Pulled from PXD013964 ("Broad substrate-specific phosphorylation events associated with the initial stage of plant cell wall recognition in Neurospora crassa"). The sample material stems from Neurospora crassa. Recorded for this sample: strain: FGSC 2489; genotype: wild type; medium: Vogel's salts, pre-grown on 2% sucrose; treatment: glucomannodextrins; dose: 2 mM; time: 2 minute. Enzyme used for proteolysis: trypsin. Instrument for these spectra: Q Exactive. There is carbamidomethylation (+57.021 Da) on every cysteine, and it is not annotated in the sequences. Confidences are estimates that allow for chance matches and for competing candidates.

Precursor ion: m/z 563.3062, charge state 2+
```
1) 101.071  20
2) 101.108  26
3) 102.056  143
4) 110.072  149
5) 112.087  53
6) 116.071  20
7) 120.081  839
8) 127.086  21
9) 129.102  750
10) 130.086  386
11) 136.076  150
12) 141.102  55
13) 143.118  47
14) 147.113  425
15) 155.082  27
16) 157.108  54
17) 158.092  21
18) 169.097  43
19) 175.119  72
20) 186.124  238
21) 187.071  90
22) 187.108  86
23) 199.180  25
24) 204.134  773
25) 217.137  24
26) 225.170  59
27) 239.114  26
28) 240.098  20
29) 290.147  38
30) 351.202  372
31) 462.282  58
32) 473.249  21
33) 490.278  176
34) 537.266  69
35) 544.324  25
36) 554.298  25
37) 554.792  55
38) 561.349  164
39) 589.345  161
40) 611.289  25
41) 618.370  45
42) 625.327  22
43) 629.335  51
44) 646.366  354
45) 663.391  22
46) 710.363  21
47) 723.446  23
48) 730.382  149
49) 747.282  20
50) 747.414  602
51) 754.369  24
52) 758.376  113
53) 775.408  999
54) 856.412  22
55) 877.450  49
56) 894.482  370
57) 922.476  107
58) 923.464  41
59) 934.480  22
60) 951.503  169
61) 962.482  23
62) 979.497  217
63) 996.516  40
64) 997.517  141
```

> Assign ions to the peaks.
101.108 (imm. K), 102.056 (imm. E), 112.087 (imm. R-17), 120.081 (imm. F), 129.102 (y(1)-18), 130.086 (y(1)-17), 136.076 (imm. Y), 147.113 (y(1)), 186.124 (y(2)-18), 187.071 (internal-GE), 187.108 (y(2)-17), 204.134 (y(2)), 351.202 (y(3)), 462.282 (a(4)), 473.249 (b(4)-17), 490.278 (b(4)), 537.266 (y(5)), 554.298 (parent-18^2+), 554.792 (parent-17^2+), 561.349 (a(5)), 589.345 (b(5)), 618.370 (a(6)), 629.335 (b(6)-17), 646.366 (b(6)), 747.414 (a(7)), 758.376 (b(7)-17), 775.408 (b(7)), 856.412 (y(8)), 894.482 (a(8)), 922.476 (b(8)), 951.503 (a(9)), 979.497 (b(9))

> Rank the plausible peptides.
* RIGYVGEFGK (prob. 99%)

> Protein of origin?
4-amino-5-hydroxymethyl-2-methylpyrimidine phosphate synthase (nmt-1, A7UXC1), residues 110 to 119.

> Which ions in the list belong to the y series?
y1, y2, y3, y5 and y8.

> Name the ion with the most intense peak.
The ion b(7) accounts for m/z 775.408: the first 7 residues (RIGYVGE), charge 1+.

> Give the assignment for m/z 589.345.
Ion: b(5). m/z: 589.345. Corresponds to the first 5 residues (RIGYV), charge 1+.